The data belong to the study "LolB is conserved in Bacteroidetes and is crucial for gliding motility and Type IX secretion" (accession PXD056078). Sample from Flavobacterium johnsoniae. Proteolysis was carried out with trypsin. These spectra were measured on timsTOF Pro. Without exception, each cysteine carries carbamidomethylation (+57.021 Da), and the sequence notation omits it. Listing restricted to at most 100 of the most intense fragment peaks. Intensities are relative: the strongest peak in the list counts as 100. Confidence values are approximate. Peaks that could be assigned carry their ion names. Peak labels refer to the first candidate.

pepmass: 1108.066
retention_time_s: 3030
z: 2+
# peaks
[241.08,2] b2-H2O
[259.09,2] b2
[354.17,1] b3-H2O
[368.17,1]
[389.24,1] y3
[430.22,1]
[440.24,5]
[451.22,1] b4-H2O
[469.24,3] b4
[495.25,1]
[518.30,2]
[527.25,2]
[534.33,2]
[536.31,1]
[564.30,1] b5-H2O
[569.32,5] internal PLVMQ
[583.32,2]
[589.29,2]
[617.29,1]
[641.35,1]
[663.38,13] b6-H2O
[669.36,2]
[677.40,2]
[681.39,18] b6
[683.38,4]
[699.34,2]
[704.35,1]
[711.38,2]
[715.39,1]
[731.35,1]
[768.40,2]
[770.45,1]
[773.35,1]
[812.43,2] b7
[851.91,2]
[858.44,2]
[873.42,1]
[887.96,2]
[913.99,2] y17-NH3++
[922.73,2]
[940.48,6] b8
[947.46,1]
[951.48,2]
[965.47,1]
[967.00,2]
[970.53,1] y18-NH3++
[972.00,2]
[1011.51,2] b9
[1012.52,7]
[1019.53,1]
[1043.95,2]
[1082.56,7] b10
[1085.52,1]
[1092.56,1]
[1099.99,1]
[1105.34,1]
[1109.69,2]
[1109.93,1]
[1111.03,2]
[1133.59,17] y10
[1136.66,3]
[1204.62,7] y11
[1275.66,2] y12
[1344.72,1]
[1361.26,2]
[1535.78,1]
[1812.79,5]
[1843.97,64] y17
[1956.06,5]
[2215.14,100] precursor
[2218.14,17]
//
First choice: EEIPLVMQAAPADVYAQIEK
Estimated confidence: secure, 99%
Modifications: none
Intensity explained: 70%
Bonds covered: 9 of 19
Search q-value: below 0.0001
Organism: Flavobacterium johnsoniae
Order taken from the database: L5-V6, P11-Q17, I18-K20